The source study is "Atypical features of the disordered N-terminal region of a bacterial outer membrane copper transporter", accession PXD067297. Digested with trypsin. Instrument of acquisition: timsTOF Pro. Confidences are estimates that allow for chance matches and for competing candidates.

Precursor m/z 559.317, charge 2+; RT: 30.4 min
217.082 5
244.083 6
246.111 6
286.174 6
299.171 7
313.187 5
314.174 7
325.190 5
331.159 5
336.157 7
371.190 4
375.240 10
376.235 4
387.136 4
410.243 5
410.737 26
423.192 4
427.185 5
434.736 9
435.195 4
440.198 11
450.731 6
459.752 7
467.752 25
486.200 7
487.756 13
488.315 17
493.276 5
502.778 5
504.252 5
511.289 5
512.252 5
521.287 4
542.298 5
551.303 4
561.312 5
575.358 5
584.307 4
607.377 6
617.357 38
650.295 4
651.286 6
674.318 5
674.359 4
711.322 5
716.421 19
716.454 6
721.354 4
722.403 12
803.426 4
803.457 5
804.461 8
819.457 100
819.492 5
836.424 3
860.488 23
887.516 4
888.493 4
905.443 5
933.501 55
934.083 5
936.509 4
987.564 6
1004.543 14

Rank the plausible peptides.
LANPDLALYK - secure

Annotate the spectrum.
819.457: y7
933.501: y8
1004.543: y9
722.403: y6
299.171: b3
607.377: y5
502.778: y9++

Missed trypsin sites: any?
Missed cleavages: none.